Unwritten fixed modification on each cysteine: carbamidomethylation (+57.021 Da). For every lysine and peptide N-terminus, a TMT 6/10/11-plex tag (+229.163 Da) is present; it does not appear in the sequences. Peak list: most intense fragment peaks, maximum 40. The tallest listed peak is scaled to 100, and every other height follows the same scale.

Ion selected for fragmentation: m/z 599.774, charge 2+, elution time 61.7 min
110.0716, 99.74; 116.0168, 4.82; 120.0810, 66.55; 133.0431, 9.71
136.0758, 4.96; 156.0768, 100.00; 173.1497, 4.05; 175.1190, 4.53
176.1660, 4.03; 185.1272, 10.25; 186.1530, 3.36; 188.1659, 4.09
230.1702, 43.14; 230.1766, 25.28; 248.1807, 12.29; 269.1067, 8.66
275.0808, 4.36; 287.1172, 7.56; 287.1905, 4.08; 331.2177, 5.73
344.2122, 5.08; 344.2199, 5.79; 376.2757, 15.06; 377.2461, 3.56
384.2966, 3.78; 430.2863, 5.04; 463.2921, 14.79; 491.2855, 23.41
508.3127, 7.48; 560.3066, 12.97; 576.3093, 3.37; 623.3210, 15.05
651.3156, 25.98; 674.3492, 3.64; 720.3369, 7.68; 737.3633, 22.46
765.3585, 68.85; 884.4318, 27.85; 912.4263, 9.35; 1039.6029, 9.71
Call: GGFCNFMH
P(correct): 99%
Modified residues: only the fixed ones
Calculated monoisotopic mass: 1197.5262 Da
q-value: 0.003
Observed mass: 1197.533 Da
Specificity: one end was not made by the enzyme
Residues the ladder does not order: none
Annotated peaks:
ion	m/z
y1	156.0768
y2	287.1172
b1	287.1905
b2	344.2122
b3	491.2855
b4	651.3156
b5	765.3585
b6	912.4263
y2-18	269.1067
a3	463.2921
a4	623.3210
a5	737.3633
a6	884.4318
internal CN	275.0808
imm. H	110.0716
imm. F	120.0810
imm. C(cam)	133.0431
cleaved tag	230.1702

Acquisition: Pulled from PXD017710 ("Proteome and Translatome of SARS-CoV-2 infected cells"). The sample was taken from Homo sapiens. Sample details: run type: fraction series; material: cells; fraction: 6. The protease here was trypsin. Mass spectrometer: Q Exactive HF. Fragmentation method: HCD.